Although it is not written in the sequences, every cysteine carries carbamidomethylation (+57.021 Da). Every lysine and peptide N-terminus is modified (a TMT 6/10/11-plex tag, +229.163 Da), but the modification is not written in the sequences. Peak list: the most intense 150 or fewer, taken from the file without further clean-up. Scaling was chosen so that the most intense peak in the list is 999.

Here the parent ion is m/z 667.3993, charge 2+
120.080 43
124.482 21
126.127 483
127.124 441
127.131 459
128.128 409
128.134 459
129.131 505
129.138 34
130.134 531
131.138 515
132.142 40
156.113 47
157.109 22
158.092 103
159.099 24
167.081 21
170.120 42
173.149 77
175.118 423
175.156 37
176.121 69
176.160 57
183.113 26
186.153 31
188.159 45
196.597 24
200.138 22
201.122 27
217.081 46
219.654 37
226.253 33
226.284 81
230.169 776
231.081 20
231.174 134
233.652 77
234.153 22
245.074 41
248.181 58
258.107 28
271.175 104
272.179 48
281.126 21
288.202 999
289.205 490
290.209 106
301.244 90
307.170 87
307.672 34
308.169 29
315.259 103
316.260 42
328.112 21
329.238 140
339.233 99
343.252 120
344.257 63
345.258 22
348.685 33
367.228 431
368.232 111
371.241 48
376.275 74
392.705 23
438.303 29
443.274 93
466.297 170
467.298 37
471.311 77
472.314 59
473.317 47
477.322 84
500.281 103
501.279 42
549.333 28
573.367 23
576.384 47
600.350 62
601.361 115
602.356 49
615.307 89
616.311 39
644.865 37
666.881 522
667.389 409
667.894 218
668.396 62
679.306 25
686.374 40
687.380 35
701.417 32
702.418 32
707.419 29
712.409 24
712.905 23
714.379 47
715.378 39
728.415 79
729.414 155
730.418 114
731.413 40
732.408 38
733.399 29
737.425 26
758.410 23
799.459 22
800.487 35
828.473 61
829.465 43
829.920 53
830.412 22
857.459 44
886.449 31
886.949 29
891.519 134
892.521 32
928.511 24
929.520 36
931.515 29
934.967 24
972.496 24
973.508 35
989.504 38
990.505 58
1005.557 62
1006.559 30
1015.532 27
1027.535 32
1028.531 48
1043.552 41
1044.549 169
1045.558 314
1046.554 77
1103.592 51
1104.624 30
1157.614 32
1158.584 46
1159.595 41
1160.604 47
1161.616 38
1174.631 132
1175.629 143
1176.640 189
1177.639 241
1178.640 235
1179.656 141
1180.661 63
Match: VNPSMVTK
Estimated confidence: 90%
PTMs: only the fixed ones
Elemental formula: C53[13C]8H106N12[15N]2O16S
Calculated mass: 1332.7841 Da
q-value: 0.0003
Protein: WASH complex subunit 5 (WASHC5, Q12768)
Location: 574-581
Measured neutral mass: 1332.784 Da
Residues whose order the peaks leave open: P3-S4
Ions assigned: 126.127 -> reporter ion | 127.124 -> reporter ion | 127.131 -> reporter ion | 128.128 -> reporter ion | 128.134 -> reporter ion | 129.131 -> reporter ion | 129.138 -> reporter ion | 130.134 -> reporter ion | 131.138 -> reporter ion | 132.142 -> reporter ion isotope | 230.169 -> intact tag | 231.174 -> intact tag isotope | 301.244 -> a(1) | 329.238 -> b(1) | 376.275 -> y(1) | 443.274 -> b(2) | 477.322 -> y(2) | 576.384 -> y(3) | 707.419 -> y(4) | 758.410 -> b(5) | 857.459 -> b(6) | 891.519 -> y(6) | 892.521 -> y(6) isotope | 1005.557 -> y(7) | 1006.559 -> y(7) isotope

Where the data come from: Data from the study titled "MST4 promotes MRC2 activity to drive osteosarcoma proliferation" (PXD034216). This one is from Homo sapiens. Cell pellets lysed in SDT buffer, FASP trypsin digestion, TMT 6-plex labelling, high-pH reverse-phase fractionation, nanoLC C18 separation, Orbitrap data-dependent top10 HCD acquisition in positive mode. Recorded for this sample: strain: SaOS-2; material: osteosarcoma cells; tmt mix: MST4 overexpression and empty vector control, three replicates each. Protein digestion was performed with trypsin. Fragmentation: HCD; instrument: Orbitrap Fusion.